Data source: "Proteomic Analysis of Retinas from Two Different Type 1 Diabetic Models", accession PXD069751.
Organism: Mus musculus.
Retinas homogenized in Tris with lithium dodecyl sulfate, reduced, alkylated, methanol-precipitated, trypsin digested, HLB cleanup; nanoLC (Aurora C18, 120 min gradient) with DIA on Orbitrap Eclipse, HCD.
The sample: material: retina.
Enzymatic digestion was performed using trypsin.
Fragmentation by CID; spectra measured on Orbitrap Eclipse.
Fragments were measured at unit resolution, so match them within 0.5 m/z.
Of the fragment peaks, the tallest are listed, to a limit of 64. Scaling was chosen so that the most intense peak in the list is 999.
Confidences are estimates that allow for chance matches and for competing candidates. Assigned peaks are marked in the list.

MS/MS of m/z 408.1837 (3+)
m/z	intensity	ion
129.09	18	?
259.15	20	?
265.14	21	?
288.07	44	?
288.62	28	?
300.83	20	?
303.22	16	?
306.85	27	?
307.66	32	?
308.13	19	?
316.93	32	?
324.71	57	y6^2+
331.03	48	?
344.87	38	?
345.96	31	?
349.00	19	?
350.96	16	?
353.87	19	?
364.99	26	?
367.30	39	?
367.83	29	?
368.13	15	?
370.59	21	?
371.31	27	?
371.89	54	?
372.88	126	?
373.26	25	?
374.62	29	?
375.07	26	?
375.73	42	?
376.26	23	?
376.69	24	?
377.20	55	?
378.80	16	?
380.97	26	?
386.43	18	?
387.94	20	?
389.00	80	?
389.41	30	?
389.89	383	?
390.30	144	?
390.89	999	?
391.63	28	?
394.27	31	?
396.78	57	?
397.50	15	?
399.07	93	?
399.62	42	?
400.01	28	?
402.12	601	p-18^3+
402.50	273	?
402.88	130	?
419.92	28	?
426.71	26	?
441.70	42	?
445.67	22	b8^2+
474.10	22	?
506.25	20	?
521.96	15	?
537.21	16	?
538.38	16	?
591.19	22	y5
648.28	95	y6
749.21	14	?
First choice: RGEMTGEEGEK, 95%
Chemical formula: C47H79N15O21S
Monoisotopic mass: 1221.5296 Da
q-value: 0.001
Organism: Mus musculus
Order not shown by the fragments: R1-T5, G9-K11